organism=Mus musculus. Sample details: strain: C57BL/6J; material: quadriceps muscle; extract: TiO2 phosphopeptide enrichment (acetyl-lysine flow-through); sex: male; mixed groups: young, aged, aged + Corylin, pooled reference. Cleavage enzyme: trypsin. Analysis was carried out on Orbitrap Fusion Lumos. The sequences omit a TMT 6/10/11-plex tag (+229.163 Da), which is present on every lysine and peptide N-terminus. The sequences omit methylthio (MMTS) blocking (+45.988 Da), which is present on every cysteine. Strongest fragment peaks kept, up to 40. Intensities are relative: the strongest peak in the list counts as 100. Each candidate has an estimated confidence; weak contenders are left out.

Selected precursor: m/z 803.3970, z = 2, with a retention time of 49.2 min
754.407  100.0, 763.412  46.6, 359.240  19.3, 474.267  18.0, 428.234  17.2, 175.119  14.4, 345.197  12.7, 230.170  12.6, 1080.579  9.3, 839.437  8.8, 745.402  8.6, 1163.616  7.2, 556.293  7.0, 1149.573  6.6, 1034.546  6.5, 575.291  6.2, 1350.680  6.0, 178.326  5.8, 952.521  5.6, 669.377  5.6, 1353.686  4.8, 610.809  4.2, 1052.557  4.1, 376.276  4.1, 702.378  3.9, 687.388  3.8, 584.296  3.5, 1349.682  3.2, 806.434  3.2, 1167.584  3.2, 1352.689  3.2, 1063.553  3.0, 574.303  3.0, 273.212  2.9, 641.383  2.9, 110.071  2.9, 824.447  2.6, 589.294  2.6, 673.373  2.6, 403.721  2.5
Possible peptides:
#1 DT(ph)QLHLDDALR: almost certain, 99%
Molecular formula: C62[13C]4H110N18[15N]O25P; Backbone bonds with an ion: 9 of 10; Residues the ladder does not order: A9-L10
What each peak is: 754.407 is parent-H3PO4 2+; 359.240 is y3; 474.267 is y4; 428.234 is b2-H3PO4; 175.119 is y1; 345.197 is b1; 230.170 is whole tag; 1080.579 is y9; 839.437 is y7; 1163.616 is y10-H3PO4; 556.293 is b3-H3PO4; 1149.573 is b8-H3PO4; 1034.546 is b7-H3PO4; 575.291 is b8-H3PO4 2+; 952.521 is y8; 669.377 is b4-H3PO4; 610.809 is b9-H3PO4 2+; 702.378 is y6; 806.434 is b5-H3PO4; 1063.553 is y9-NH3; 110.071 is Imm-H; 589.294 is y5; 403.721 is b5-H3PO4 2+